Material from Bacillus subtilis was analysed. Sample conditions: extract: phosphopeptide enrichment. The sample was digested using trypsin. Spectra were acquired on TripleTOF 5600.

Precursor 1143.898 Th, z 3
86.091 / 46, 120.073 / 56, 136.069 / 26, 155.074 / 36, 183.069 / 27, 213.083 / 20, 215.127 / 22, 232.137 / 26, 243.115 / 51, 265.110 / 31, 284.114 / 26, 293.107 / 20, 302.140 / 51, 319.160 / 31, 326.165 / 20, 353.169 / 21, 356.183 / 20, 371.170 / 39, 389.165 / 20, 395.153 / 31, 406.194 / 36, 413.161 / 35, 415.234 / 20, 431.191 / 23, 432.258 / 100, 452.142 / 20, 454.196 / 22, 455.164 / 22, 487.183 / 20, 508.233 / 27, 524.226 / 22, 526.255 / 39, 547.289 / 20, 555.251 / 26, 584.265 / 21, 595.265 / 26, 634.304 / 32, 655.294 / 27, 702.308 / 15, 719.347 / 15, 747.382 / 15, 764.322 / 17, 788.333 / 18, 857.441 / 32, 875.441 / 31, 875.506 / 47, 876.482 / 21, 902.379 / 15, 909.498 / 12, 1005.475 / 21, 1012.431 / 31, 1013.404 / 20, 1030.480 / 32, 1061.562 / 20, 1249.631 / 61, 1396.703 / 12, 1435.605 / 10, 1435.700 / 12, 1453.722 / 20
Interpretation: EAETLEDNQIYELIFAPGFSTADQISDISGR, probability 90%
Mods: none
Molecular formula: C150H229N37O55
Bond coverage: 8 of 30
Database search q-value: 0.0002
From protein: Chemotaxis protein CheA (cheA, P29072)
Observed mass: 3428.672 Da
Residues whose order the peaks leave open: E1-D7, Q9-E12, L13-D23, Q24-I25, I28-S29, G30-R31
Marked peaks: 232.14 = y2; 302.14 = a3; 406.19 = internal IYE; 413.16 = b4-H2O; 415.23 = y4-NH3; 432.26 = y4; 526.26 = b5-H2O; 547.29 = y5; 634.30 = y6; 655.29 = b6-H2O; 788.33 = b7; 857.44 = y8-H2O; 875.44 = y8; 902.38 = b8; 1012.43 = b9-H2O; 1013.40 = b9-NH3; 1435.61 = b12; 1435.70 = y14-H2O